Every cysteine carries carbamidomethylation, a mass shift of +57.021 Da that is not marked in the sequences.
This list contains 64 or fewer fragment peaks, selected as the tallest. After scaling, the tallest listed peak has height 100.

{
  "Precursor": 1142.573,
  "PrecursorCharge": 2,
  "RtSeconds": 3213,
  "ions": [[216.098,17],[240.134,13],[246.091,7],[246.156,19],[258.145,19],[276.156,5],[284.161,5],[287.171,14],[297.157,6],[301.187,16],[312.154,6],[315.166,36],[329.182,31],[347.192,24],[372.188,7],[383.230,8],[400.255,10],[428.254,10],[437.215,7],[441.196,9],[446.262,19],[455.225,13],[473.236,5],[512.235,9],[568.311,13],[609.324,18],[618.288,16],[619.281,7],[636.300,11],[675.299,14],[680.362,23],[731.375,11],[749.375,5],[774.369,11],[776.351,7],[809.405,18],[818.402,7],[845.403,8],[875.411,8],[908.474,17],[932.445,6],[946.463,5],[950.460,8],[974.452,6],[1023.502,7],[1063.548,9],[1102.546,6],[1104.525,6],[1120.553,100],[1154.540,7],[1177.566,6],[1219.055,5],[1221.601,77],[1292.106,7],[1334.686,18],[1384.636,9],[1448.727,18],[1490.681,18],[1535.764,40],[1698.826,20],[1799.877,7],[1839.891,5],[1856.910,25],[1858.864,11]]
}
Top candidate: ISGAVGTYSNITPDVEAYVAEK 0.99
Elemental formula: C101H158N24O36; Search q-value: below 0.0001; Protein match: Adenylosuccinate lyase (purB, Q0RB98); Residues: 182-203; Organism: Frankia alni
Labelled peaks:
| m/z | ion |
|---|---|
| 216.10 | internal SGA |
| 240.13 | b3-H2O |
| 258.15 | b3 |
| 276.16 | y2 |
| 297.16 | internal SNI-H2O |
| 301.19 | a4 |
| 312.15 | internal PDV |
| 315.17 | internal SNI |
| 329.18 | b4 |
| 347.19 | y3 |
| 400.26 | a5 |
| 428.25 | b5 |
| 441.20 | internal PDVE |
| 446.26 | y4 |
| 512.24 | internal PDVEA |
| 568.31 | b7-H2O |
| 609.32 | y5 |
| 675.30 | internal PDVEAY |
| 680.36 | y6 |
| 731.38 | b8-H2O |
| 809.41 | y7 |
| 818.40 | b9-H2O |
| 908.47 | y8 |
| 932.45 | b10-H2O |
| 950.46 | b10 |
| 1023.50 | y9 |
| 1063.55 | b11 |
| 1102.55 | y10-H2O |
| 1120.55 | y10 |
| 1221.60 | y11 |
| 1334.69 | y12 |
| 1448.73 | y13 |
| 1535.76 | y14 |
| 1698.83 | y15 |
| 1799.88 | y16 |
| 1856.91 | y17 |

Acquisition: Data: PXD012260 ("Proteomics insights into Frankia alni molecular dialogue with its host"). Material from Frankia alni ACN14a was analysed. The proteins had been digested by trypsin. The mass spectrometer used for acquisition was Q Exactive.